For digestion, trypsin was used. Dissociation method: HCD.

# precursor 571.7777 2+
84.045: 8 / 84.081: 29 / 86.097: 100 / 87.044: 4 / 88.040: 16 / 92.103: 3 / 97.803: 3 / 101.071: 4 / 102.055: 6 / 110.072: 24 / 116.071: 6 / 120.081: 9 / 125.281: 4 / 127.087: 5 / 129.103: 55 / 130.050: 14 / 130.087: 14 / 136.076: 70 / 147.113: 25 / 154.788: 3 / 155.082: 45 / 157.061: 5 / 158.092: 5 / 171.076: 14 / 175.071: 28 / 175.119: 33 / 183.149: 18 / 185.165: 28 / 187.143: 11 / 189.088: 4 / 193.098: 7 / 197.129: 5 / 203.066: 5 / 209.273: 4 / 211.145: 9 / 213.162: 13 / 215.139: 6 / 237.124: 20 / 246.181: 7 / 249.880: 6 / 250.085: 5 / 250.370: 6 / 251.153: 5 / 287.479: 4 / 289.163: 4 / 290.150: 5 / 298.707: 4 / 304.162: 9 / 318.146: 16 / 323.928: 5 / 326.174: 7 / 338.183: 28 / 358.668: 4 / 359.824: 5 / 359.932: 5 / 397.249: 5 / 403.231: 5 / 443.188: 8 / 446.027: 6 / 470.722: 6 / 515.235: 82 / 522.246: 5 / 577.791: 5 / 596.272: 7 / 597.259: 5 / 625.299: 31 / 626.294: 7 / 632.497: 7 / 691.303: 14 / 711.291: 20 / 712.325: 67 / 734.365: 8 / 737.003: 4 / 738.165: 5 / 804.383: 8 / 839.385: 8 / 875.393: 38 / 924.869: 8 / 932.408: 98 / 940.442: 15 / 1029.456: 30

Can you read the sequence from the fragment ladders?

Charge 2+ and m/z 571.7777 put the neutral mass of the precursor at 1141.541 Da.

y series, reading in from the C-terminus, initial value water plus a proton (19.018):
y1 175.119: +156.101 = R
y2 338.183: +163.064 = Y
y 625.299: +287.116 = tentatively T + W, order unknown
y 712.325: +87.026 = S
y 875.393: +163.068 = Y
y 932.408: +57.015 = G
y 1029.456: +97.048 = P
Delta (MH+ - last y): 113.09 = L/I

What the steps support is LPGYS[gap 287.116]YR; they leave the rest open. I and L are not distinguished.

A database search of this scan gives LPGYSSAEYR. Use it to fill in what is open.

287.116: SAE, 287.112 by calculation
Total: 1141.540 Da calculated, 1141.541 Da from the precursor.

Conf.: 0.99
What each peak is: 84.045 is Imm-E-H2O | 86.097 is Imm-L/I | 102.055 is Imm-E | 127.087 is internal PG-CO | 136.076 is Imm-Y | 155.082 is internal PG | 157.061 is internal SS-H2O | 158.092 is y(1)-NH3 | 175.071 is internal SS | 175.119 is y(1) | 183.149 is a(2) | 211.145 is b(2) | 318.146 is internal PGY | 338.183 is y(2) | 515.235 is y(9) 2+ | 625.299 is y(5) | 712.325 is y(6) | 875.393 is y(7) | 932.408 is y(8) | 1029.456 is y(9)